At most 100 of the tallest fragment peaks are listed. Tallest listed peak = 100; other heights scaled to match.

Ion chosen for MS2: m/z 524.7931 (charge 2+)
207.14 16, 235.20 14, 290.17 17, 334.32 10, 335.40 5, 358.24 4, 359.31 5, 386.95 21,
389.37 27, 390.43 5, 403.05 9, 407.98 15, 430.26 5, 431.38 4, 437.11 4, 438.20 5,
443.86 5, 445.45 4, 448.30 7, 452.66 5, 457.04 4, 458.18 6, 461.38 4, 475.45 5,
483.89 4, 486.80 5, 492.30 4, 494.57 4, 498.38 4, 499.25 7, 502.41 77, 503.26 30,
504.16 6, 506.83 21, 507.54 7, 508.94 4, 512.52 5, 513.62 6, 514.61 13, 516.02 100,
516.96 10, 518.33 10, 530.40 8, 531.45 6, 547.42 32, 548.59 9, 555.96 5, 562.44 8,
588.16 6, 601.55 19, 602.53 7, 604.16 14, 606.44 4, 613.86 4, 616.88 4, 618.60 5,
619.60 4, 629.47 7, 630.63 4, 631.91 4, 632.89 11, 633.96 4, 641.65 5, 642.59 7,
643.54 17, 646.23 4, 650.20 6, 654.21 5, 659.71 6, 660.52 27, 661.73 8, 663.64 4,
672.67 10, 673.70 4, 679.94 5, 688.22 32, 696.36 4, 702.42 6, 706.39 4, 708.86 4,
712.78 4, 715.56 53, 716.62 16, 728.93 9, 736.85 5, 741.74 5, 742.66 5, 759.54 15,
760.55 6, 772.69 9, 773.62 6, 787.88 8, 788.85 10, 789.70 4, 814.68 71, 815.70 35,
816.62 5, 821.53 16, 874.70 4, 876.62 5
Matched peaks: y2 +DR at 290.17 | y3 +V at 389.37 | y4 +L at 502.41 | y5 +V at 601.55 | y6 +N at 715.56 | y7 +V at 814.68 | y7 2+ at 407.98 | b2 +SF at 235.20 | b3 +V at 334.32 | b4 +N at 448.30 | b5 +V at 547.42 | b6 +L at 660.52 | b7 +V at 759.54 | b5-NH3 at 530.40 | b6-NH3 at 643.54 | prec-H2O 2+ at 516.02 | y3 iso1 at 390.43 | y4 iso1 at 503.26 | b5 iso1 at 548.59 | y5 iso1 at 602.53 | y6 iso1 at 716.62 | b7 iso1 at 760.55 | y7 iso1 at 815.70
Match: SFVNVLVDR, 0.99
Chemical formula: C47H77N13O14 | Monoisotopic mass: 1047.5713 Da | Mass error: +0.3 ppm | Bonds covered: 6 of 8 | Residues the ladder does not order: S1-F2, D8-R9

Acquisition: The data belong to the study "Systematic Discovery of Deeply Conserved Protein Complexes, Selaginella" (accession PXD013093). The material is from Selaginella moellendorffii. Conditions of this sample: run type: fraction series; material: green tissue; extract: native protein extract, size exclusion chromatography; fraction: SEC fraction 04. The protein sample was treated with trypsin for digestion. Instrument of acquisition: Orbitrap Fusion Lumos. Fragment tolerance: 0.5 m/z.